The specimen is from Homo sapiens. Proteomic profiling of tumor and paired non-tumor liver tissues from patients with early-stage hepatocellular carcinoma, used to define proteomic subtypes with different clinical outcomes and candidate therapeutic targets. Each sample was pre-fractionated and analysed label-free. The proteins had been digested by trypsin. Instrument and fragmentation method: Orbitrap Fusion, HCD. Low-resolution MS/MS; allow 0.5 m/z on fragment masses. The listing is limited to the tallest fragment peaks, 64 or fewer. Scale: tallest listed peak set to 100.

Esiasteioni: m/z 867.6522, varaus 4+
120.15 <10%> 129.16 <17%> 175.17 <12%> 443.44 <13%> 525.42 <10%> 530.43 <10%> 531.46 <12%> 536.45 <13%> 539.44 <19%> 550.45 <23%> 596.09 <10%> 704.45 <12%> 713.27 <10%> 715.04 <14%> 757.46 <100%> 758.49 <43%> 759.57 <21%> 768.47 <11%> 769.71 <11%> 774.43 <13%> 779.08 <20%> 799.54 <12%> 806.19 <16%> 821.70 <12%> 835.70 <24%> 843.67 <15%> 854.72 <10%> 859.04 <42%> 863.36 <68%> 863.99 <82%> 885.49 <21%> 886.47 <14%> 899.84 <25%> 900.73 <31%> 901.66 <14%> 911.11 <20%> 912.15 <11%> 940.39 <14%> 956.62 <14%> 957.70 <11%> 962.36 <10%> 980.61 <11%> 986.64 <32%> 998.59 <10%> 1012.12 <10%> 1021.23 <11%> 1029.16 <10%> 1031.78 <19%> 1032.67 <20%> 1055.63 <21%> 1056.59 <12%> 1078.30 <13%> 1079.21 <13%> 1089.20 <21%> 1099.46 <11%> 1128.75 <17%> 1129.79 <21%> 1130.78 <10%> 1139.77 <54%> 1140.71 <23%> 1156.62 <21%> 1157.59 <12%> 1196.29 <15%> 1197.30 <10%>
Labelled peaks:
- y1 +R, 175.17
- y4 +QVE, 531.46
- y6 +PE, 757.46
- y7 +K, 885.49
- y7²⁺, 443.44
- y8 +L, 998.59
- y9 +G, 1055.63
- y13²⁺, 806.19
- y15²⁺ +GM, 899.84
- y16²⁺ +I, 956.62
- y18²⁺ +D[Cation:Na]Q, 1089.20
- y19²⁺ +T, 1139.77
- y20²⁺ +I, 1196.29
- y21³⁺ +H, 843.67
- b8, 940.39
- b9²⁺ +H, 539.44
- b10²⁺ +I, 596.09
- b12²⁺ +TD[Cation:Na], 715.04
- b13²⁺ +Q, 779.08
- b14²⁺ +I, 835.70
- b15²⁺ +G, 863.99
- y10 or b19²⁺, 1156.62
- p-H2O⁴⁺, 863.36
- imm. F, 120.15
- y6 isotope, 758.49
- y7 isotope, 886.47
- y9 isotope, 1056.59
Candidates:
1. EGSTHNWQHITDQIGMFC[Carbamidomethyl]FTGLKPEQVER and a sodium ion in place of a proton (+21.982 Da), position not fixed by the fragments - 90%
Protein match: Aspartate aminotransferase, mitochondrial (GOT2, P00505); Residues: 365-393; Organism: Homo sapiens; Neutral mass: 3466.580 Da